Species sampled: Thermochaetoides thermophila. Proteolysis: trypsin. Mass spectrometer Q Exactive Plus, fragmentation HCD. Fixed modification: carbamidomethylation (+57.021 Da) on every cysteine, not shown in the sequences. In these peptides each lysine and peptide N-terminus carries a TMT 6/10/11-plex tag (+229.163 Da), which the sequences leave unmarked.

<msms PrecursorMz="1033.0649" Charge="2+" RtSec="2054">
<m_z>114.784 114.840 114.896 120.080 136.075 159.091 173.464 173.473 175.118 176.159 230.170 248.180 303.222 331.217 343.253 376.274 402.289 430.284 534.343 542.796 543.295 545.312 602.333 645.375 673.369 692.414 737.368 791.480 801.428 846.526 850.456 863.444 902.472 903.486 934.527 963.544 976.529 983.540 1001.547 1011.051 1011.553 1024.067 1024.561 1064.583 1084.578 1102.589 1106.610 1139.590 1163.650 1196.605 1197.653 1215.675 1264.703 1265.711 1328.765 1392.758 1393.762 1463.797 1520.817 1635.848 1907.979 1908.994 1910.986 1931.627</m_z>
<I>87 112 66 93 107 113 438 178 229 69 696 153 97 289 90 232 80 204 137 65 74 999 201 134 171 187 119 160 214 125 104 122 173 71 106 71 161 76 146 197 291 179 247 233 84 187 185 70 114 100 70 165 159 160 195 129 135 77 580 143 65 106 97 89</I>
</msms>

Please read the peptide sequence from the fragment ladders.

The neutral mass is 2064.115 Da for the 2+ precursor at m/z 1033.0649.

The y ladder begins at 19.018 (water plus a proton) and is read from the C-terminus:
y1 175.118: +156.100 = R
y ion 737.368: +562.250 = an unresolved gap
y ion 850.456: +113.088 = L/I
y ion 963.544: +113.088 = L/I
y ion 1064.583: +101.039 = T
y ion 1163.650: +99.067 = V
y ion 1264.703: +101.053 = T
y ion 1392.758: +128.055 = Q
y ion 1463.797: +71.039 = A
y ion 1520.817: +57.020 = G
y ion 1635.848: +115.031 = D
From: last y ion; to: whole peptide (MH+); difference: 429.27 = possibly L/I + S, or T + V, after taking off the terminal +229.16

b series from the N-terminal end, starting value H+ (1.007):
b1 331.217: +330.210 = T with the terminal +229.16
b2 430.284: +99.067 = V
b3 545.312: +115.028 = D
b4 602.333: +57.021 = G
b5 673.369: +71.036 = A
b6 801.428: +128.059 = Q
b7 902.472: +101.044 = T
b8 1001.547: +99.075 = V
b9 1102.589: +101.042 = T
b10 1215.675: +113.086 = L/I
b11 1328.765: +113.090 = L/I

From these steps alone: TVDGAQTVTLL[gap 562.250]R. L is written for L/I.

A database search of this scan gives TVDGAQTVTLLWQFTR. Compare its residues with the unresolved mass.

WQFT weighs 562.254, for the gap of 562.250.
Total: 2064.121 Da calculated, 2064.115 Da from the precursor.

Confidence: confident, 99%
Peak annotations: 175.118 y1; 737.368 y5; 850.456 y6; 963.544 y7; 1064.583 y8; 1163.650 y9; 1264.703 y10; 1392.758 y11; 1463.797 y12; 1520.817 y13; 1635.848 y14; 331.217 b1; 430.284 b2; 545.312 b3; 602.333 b4; 673.369 b5; 801.428 b6; 902.472 b7; 1001.547 b8; 1102.589 b9; 1215.675 b10; 1328.765 b11; 983.540 b8-H2O; 1084.578 b9-H2O; 1197.653 b10-H2O; 303.222 a1; 402.289 a2; 645.375 a5; 1024.067 prec-H2O^2+; 120.080 immonium F; 159.091 immonium W; 230.170 tag ion; 1024.561 prec-H2O^2+ M+1; 1265.711 y10 M+1; 1393.762 y11 M+1
Another precursor seems to contribute: YQNVELYGLDTSFFSDTVVSAGTK/3 at m/z 1033.87, with 376.274 y1; 534.343 y3; 692.414 y5; 791.480 y6; 863.444 b5; 976.529 b6; 1139.590 b7; 1196.605 b8